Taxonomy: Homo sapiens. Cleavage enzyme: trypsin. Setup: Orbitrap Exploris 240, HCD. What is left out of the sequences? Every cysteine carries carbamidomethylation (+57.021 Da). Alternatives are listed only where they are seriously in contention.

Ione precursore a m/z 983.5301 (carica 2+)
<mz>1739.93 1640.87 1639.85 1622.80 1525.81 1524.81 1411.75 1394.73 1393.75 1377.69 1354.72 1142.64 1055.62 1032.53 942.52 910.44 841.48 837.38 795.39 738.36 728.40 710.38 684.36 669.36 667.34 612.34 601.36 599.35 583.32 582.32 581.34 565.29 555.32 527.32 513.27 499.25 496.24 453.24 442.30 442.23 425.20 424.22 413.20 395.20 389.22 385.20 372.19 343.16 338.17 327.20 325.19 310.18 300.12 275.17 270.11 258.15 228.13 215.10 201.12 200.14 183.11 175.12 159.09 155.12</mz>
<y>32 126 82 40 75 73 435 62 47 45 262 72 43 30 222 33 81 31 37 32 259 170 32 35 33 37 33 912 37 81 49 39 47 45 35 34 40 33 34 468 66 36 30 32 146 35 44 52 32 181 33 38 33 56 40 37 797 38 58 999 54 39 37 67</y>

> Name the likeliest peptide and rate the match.
NIVDIGPDSLTIEPLNQK
Est. probability: 99%

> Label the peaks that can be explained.
int SL-H2O 183.11
a2 200.14
int SL 201.12
int VD 215.10
b2 228.13
y2-NH3 258.15
int GPD 270.11
y2 275.17
b3-NH3 310.18
int PLN 325.19
b3 327.20
y3-NH3 372.19
y3 389.22
int PDSL 413.20
b4-H2O 424.22
b4-NH3 425.20
b4 442.23
b5 555.32
y5-NH3 582.32
y5 599.35
b6 612.34
y6-H2O 710.38
y6 728.40
y7 841.48
y8 942.52
y9 1055.62
y10 1142.64
y12 1354.72
y13-H2O 1393.75
y13-NH3 1394.73
y13 1411.75
y15 1639.85

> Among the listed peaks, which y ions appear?
y2, y3, y5, y6, y7, y8, y9, y10, y12, y13 and y15.

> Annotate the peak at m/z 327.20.
Identity of m/z 327.20: b3 - the first 3 residues (NIV), charge 1+.

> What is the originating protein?
Unconventional myosin-VI (MYO6, Q9UM54), residues 20 to 37.